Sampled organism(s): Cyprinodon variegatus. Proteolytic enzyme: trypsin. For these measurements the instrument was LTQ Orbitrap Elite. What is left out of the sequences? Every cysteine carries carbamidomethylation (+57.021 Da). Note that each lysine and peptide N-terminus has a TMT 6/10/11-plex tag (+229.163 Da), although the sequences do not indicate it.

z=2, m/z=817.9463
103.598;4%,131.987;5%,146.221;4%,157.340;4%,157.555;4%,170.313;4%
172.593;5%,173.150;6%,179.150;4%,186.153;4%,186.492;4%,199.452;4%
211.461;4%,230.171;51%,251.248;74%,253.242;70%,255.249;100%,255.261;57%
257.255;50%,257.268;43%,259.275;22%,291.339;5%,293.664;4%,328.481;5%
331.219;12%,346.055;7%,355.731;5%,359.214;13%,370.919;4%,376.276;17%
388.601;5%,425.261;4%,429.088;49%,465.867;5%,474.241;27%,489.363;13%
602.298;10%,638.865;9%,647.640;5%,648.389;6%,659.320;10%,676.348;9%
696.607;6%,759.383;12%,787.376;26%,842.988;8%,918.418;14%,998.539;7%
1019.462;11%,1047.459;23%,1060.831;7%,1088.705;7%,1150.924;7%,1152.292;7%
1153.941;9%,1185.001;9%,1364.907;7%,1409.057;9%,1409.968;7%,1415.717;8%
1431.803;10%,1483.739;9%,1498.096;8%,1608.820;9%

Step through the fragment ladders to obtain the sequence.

A neutral mass of 1633.878 Da follows from the precursor at m/z 817.9463 with charge 2+.

With a proton (1.007) as the starting point, the b ladder from the N-terminus reads:
b1 359.214: +358.207 = E with the terminal +229.16
b2 474.241: +115.027 = D
b3 602.298: +128.057 = Q
b4 659.320: +57.022 = G
b5 787.376: +128.056 = Q
b6 918.418: +131.042 = M
b7 1047.459: +129.041 = E
From the last b ion to the whole peptide (MH+, less water): 569.42 = residues left unassigned

What the steps support is EDQGQME{569.42}; they leave the rest open.

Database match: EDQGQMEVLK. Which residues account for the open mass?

569.42 = VLK(+229.16) (calculated 569.410)
Peptide mass: 1633.875 Da (calculated).

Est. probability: 99%
What each peak is:
230.171	tag ion
331.219	a1
359.214	b1
376.276	y1
474.241	b2
489.363	y2
602.298	b3
659.320	b4
759.383	a5
787.376	b5
918.418	b6
1019.462	a7
1047.459	b7